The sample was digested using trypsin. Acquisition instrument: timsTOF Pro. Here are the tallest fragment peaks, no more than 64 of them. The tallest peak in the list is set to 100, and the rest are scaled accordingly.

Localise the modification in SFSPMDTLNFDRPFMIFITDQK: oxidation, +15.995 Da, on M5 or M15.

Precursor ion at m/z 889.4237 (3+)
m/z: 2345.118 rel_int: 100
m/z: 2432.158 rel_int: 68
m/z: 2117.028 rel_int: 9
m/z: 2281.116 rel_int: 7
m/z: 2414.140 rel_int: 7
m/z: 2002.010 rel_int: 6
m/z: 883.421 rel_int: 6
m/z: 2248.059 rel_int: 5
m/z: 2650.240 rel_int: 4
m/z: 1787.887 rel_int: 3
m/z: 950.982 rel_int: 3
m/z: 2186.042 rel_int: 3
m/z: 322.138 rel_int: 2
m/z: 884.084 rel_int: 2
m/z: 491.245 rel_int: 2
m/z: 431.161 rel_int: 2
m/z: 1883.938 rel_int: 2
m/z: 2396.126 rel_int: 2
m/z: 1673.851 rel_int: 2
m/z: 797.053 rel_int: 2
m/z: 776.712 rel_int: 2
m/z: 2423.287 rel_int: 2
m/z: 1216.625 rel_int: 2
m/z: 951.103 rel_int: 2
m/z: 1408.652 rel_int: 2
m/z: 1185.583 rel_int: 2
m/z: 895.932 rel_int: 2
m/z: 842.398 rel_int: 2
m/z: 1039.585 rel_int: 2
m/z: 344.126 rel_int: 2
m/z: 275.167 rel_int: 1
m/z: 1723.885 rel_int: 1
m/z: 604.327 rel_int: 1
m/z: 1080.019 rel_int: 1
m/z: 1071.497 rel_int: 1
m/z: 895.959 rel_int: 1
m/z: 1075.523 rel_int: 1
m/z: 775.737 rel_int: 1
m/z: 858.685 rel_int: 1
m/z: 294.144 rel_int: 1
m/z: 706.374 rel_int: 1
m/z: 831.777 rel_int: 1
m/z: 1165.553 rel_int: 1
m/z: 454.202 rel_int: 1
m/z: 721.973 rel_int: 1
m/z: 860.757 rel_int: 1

Checked against y14 at 1787.887, y16 at 2002.010 and y17 at 2117.028: M15 fits, no fit for M5. The location is M15: SFSPMDTLNFDRPFM[+15.9949]IFITDQK.

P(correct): 99%
Interpreted peaks: y19 at 2345.12, y20 at 2432.16, y17 at 2117.03, y19-CH4SO at 2281.12, y20-H2O at 2414.14, y16 at 2002.01, prec-H2O³⁺ at 883.42, y18 at 2248.06, y14 at 1787.89, y15²⁺ at 950.98, b3 at 322.14, y4 at 491.25, int SPMD at 431.16, y15-NH3 at 1883.94, y13 at 1673.85, int PMD at 344.13, y2 at 275.17, y14-CH4SO at 1723.89, y5 at 604.33, a3 at 294.14, y11²⁺ at 706.37